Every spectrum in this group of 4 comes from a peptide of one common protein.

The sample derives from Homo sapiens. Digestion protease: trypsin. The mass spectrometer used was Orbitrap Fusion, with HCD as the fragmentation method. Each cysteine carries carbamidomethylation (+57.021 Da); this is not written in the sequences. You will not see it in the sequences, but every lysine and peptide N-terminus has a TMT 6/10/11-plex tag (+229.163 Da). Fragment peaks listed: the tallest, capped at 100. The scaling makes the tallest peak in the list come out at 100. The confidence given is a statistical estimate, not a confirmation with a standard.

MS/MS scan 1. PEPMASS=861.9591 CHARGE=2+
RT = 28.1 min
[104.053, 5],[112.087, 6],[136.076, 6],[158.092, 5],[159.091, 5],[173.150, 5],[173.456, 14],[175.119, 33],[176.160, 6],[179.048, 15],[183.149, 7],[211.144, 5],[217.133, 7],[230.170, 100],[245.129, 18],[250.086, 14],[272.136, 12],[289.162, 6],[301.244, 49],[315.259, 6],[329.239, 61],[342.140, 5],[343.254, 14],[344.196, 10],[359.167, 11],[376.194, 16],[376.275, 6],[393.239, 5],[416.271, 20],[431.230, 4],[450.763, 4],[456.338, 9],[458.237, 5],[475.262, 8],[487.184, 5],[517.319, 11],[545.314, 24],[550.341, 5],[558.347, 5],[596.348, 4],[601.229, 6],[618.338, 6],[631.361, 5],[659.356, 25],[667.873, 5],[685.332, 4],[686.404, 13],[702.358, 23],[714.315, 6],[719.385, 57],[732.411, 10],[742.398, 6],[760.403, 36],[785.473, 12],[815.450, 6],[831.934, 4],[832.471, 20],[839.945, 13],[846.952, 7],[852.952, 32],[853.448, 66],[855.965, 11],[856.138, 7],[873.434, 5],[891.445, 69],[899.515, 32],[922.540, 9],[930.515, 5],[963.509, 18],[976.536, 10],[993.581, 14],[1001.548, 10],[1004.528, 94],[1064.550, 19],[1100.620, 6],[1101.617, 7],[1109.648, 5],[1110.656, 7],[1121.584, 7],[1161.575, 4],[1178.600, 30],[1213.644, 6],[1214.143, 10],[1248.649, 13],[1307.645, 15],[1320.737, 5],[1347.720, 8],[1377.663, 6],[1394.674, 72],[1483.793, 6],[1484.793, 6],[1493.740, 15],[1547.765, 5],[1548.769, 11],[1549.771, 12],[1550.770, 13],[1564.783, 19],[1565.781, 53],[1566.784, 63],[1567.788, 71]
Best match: VSENTMLPFVSNR
Estimated probability: 99%
Fragment ions:
104.053	imm(M)
112.087	imm(R-NH3)
158.092	y1-NH3
175.119	y1
183.149	int(LP-CO)
211.144	int(LP)
217.133	int(PF-CO)
230.170	tag ion
245.129	int(PF)
272.136	y2-NH3
289.162	y2
301.244	a1
329.239	b1
344.196	int(PFV)
359.167	y3-NH3
376.194	y3
416.271	b2
431.230	int(PFVS)
458.237	y4-NH3
475.262	y4
517.319	a3
545.314	b3
631.361	a4
659.356	b4
702.358	y6-NH3
719.385	y6
732.411	a5
742.398	b5-H2O
760.403	b5
832.471	y7
852.952	precursor-H2O++
853.448	precursor-NH3++
873.434	b6-H2O
891.445	b6
963.509	y8
976.536	a7
1004.528	b7
1064.550	y9
1161.575	y10-NH3
1178.600	y10
1248.649	b9
1307.645	y11
1347.720	b10
1394.674	y12

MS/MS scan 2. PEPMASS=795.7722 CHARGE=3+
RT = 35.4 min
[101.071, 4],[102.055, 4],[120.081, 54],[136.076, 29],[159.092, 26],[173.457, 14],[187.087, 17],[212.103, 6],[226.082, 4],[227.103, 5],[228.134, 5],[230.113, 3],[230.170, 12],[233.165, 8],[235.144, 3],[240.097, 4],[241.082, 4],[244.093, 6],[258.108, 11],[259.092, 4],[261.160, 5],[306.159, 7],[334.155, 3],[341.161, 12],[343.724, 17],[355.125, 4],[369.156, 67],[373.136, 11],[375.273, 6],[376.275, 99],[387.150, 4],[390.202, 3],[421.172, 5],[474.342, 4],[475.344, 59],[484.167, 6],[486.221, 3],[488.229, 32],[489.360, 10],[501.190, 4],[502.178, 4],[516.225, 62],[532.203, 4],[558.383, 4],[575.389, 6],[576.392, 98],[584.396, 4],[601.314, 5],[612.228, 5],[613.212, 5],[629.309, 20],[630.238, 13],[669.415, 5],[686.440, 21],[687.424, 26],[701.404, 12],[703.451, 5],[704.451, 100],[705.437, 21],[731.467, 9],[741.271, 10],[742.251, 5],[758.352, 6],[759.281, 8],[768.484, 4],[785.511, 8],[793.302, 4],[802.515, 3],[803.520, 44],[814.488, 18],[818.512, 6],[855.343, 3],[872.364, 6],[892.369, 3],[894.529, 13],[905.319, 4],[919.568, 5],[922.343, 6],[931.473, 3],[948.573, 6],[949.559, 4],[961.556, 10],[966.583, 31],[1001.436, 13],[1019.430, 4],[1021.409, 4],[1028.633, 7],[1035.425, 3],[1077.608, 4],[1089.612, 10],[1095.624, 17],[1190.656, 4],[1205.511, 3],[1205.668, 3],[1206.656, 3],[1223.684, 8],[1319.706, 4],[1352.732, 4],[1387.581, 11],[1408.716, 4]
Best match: TLQEIFQTEM(ox)TIESIK
Estimated probability: 99%
Fragment ions:
101.071	imm(Q)
102.055	imm(E)
120.081	imm(F)
230.170	tag ion
376.275	y1
390.202	int(EIF)
489.360	y2
558.383	y3-H2O
576.392	y3
687.424	y4-H2O
701.404	b4
705.437	y4
814.488	b5
818.512	y5
919.568	y6
961.556	b6
1089.612	b7
1190.656	b8
1319.706	b9

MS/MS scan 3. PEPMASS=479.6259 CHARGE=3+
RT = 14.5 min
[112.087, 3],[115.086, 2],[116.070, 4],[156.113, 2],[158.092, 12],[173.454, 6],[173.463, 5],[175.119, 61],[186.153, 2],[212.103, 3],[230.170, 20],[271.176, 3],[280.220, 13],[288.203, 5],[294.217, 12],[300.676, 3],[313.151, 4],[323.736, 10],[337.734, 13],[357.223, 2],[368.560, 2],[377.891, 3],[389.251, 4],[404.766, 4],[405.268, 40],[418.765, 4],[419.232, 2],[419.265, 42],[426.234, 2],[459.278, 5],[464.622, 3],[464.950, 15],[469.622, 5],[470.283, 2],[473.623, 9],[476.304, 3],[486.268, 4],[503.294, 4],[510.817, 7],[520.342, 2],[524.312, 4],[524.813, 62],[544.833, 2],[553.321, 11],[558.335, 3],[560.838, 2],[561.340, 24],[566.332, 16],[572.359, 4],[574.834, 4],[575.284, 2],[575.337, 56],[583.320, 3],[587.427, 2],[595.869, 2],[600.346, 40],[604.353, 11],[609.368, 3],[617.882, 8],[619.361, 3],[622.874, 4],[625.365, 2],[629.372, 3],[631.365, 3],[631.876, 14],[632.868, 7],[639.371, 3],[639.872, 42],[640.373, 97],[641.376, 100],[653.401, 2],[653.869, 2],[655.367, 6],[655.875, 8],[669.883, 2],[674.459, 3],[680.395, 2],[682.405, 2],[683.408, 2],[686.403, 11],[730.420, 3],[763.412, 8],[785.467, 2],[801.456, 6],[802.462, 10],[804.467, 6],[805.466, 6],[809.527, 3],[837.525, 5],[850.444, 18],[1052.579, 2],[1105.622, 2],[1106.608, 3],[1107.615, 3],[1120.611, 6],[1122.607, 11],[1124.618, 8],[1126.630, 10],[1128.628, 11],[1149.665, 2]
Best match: KSYPNTLR
Estimated probability: 99%
Fragment ions:
112.087	imm(R-NH3)
158.092	y1-NH3
175.119	y1
230.170	tag ion
271.176	y2-NH3
288.203	y2
294.217	b1++
300.676	y5++
313.151	int(PNT)
337.734	b2++
389.251	y3
419.265	b3++
426.234	int(PNTL)
459.278	b4-NH3++
473.623	precursor-H2O+++
486.268	y4-NH3
503.294	y4
524.813	b5++
566.332	b6-H2O++
575.337	b6++
583.320	y5-NH3
587.427	b1
600.346	y5
622.874	b7-H2O++
631.876	b7++
674.459	b2
763.412	y6
809.527	a3
837.525	b3
850.444	y7
1149.665	b6
Likely co-fragmented peptide: TAGINVR, charge 2, m/z 480.30; its peaks: y5 558.335, b4 572.359, y6 629.372, b5 686.403, b6 785.467

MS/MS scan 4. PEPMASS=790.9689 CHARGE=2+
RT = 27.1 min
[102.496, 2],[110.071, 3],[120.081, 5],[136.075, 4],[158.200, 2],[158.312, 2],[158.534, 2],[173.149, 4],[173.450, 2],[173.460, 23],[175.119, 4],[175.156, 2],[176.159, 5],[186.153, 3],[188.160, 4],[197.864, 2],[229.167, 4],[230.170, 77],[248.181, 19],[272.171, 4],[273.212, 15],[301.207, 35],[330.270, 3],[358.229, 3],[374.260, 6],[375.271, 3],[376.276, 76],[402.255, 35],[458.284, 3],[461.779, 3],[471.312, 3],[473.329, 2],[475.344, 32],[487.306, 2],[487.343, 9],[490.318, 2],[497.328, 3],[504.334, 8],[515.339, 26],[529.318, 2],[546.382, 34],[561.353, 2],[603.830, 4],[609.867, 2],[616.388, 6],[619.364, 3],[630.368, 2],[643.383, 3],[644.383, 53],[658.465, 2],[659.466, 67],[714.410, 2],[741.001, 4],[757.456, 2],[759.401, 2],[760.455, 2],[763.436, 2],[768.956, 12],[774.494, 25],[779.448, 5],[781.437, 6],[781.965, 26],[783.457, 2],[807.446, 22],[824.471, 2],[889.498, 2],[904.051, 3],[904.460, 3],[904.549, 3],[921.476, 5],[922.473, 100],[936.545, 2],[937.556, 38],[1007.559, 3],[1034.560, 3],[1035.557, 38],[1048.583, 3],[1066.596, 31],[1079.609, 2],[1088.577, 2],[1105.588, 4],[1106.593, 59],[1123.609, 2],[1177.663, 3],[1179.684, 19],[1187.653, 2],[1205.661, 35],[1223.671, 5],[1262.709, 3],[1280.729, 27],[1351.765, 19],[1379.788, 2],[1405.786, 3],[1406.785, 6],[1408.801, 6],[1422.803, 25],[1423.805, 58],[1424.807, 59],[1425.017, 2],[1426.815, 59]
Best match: ATLEYDLAVK
Estimated probability: 99%
Fragment ions:
136.075	imm(Y)
230.170	tag ion
273.212	a1
301.207	b1
374.260	a2
376.276	y1
402.255	b2
475.344	y2
487.343	a3
497.328	b3-H2O
515.339	b3
546.382	y3
616.388	a4
644.383	b4
659.466	y4
774.494	y5
779.448	a5
781.965	precursor-H2O++
807.446	b5
904.460	b6-H2O
922.473	b6
937.556	y6
1007.559	a7
1035.557	b7
1048.583	y7-H2O
1066.596	y7
1088.577	b8-H2O
1106.593	b8
1177.663	a9
1179.684	y8
1187.653	b9-H2O
1205.661	b9
1262.709	y9-H2O
1280.729	y9

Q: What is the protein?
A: Tektin-3 (TEKT3, Q9BXF9).

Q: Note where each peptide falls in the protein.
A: VSENTMLPFVSNR (75-87), TLQEIFQTEMTIESIK (368-383), ATLEYDLAVK (453-462), KSYPNTLR (478-485).

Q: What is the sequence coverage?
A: 47 of the 490 residues, or 10%.